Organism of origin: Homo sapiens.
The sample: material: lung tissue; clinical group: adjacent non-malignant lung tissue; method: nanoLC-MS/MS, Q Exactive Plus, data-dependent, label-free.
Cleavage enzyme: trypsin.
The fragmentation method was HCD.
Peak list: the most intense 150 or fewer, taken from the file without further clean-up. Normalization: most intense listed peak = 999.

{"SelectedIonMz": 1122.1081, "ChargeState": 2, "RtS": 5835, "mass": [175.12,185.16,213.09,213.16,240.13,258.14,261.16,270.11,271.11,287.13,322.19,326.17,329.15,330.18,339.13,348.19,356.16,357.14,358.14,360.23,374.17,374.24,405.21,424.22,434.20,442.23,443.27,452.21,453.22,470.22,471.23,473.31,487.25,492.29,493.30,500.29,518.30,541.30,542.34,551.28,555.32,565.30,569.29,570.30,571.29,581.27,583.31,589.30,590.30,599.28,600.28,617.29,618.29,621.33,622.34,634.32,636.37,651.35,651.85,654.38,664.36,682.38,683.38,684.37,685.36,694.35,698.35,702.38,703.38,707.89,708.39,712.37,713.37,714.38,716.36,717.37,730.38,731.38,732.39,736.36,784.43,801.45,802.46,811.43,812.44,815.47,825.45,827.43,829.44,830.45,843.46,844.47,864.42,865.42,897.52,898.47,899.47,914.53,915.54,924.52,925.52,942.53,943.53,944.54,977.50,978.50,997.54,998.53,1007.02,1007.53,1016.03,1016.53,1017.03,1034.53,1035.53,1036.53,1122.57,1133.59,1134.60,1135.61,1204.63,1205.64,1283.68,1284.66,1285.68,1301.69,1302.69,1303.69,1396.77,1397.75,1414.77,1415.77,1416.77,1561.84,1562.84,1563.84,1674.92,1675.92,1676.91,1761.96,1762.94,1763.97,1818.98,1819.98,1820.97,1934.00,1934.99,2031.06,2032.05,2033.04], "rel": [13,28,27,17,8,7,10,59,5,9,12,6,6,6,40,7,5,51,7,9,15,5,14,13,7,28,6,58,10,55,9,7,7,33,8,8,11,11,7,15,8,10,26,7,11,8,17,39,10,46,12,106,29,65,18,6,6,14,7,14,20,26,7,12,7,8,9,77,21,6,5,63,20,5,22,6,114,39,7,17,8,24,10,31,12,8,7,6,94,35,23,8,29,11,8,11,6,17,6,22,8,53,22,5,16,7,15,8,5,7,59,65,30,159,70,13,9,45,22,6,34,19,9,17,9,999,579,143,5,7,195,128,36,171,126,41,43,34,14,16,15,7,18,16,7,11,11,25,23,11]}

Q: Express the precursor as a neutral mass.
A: First m/z − 1.00728, then × 2: 2242.202 Da.

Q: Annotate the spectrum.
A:
175.12,y1 +R
322.19,y2 +F
492.29,y4 +GI
621.33,y5 +E
736.36,y6 +D
864.42,y7 +Q
977.50,y8 +I
1034.53,y9 +G
1133.59,y10 +V
1204.63,y11 +A
1301.69,y12 +P
651.35,y12^2
1414.77,y13 +L
707.89,y13^2
1561.84,y14 +F
1674.92,y15 +L
1761.96,y16 +S
1818.98,y17 +G
1934.00,y18 +N[Deamidated]
2031.06,y19 +P
1016.03,y19^2
213.16,b2 +VL
569.29,b6
682.38,b7 +L
829.44,b8 +F
942.53,b9 +L
1283.68,y12-H2O
1284.66,y12-NH3
1396.77,y13-H2O
1397.75,y13-NH3
1007.02,y19-H2O^2
551.28,b6-H2O
664.36,b7-H2O
811.43,b8-H2O
924.52,b9-H2O
185.16,a2
541.30,a6
654.38,a7
801.45,a8
914.53,a9
213.09,int(PN[Deamidated])
240.13,int(GSL-H2O)
258.14,int(GSL)
261.16,int(LF)
270.11,int(PN[Deamidated]G)
326.17,int(LPN[Deamidated])
330.18,int(SLF-H2O)
348.19,int(SLF)
357.14,int(PN[Deamidated]GS)
374.24,int(LFL)
405.21,int(GSLF)
470.22,int(PN[Deamidated]GSL)
617.29,int(PN[Deamidated]GSLF)
271.11,int(PN[Deamidated]G) iso1
358.14,int(PN[Deamidated]GS) iso1
471.23,int(PN[Deamidated]GSL) iso1
493.30,y4 iso1
570.30,b6 iso1
618.29,int(PN[Deamidated]GSLF) iso1
622.34,y5 iso1
651.85,y12^2 iso1
683.38,b7 iso1
708.39,y13^2 iso1
802.46,a8 iso1
812.44,b8-H2O iso1
830.45,b8 iso1
865.42,y7 iso1
915.54,a9 iso1
925.52,b9-H2O iso1
943.53,b9 iso1
944.54,b9 iso2
978.50,y8 iso1
1007.53,y19-H2O^2 iso1
1016.53,y19^2 iso1
1017.03,y19^2 iso2
1035.53,y9 iso1
1036.53,y9 iso2
1134.60,y10 iso1
1135.61,y10 iso2
1205.64,y11 iso1
1285.68,y12-NH3 iso1
1302.69,y12 iso1
1303.69,y12 iso2
1415.77,y13 iso1
1416.77,y13 iso2
1562.84,y14 iso1
1563.84,y14 iso2
1675.92,y15 iso1
1676.91,y15 iso2
1762.94,y16 iso1
1819.98,y17 iso1
1820.97,y17 iso2
2032.05,y19 iso1

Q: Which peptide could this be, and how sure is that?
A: VLPN[Deamidated]GSLFLPAVGIQDEGIFR
Est. probability: 0.99